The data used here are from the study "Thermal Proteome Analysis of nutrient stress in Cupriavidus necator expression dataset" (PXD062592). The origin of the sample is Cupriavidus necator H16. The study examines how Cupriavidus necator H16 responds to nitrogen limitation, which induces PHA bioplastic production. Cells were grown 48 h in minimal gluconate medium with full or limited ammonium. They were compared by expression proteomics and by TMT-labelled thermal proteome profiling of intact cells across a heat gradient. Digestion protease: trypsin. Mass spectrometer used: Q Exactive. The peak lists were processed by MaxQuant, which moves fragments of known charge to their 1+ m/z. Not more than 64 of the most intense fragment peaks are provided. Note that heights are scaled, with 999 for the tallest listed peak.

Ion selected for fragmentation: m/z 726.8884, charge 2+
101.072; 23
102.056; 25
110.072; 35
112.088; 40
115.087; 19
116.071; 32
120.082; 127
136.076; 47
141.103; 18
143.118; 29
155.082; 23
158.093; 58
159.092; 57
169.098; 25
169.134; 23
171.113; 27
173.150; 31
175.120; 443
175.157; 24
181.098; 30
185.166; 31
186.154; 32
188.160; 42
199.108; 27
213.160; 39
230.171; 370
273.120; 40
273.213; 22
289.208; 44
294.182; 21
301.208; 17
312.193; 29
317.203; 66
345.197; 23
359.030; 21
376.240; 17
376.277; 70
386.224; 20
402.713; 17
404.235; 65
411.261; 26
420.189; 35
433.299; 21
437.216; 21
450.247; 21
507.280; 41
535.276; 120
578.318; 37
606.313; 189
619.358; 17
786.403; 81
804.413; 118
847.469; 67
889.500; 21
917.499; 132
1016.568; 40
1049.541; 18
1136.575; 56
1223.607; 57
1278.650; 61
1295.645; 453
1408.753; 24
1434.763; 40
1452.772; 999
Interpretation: (tmt)-SSMAPTLVFDR (high, 99%)
Modifications: a TMT 6/10/11-plex tag on the N-terminus; Molecular formula: C61[13C]4H106N15[15N]O19S; Theoretical neutral mass: 1451.7645 Da; Error: -1.6 ppm; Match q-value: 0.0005; Source protein: Glutathione hydrolase proenzyme (ggt, Q0KCN2)
Ions assigned:
175.120: y1
437.216: y3
847.469: y7
1049.541: y9
1136.575: y10
317.203: b1
404.235: b2
535.276: b3
606.313: b4
804.413: b6
917.499: b7
1016.568: b8
158.093: y1-NH3
273.120: y2-NH3
420.189: y3-NH3
386.224: b2-H2O
786.403: b6-H2O
289.208: a1
376.240: a2
507.280: a3
578.318: a4
889.500: a7
1452.772: prec
294.182: int PTL-H2O
312.193: int PTL
411.261: int PTLV
112.088: Imm-R-NH3
120.082: Imm-F
230.171: tag ion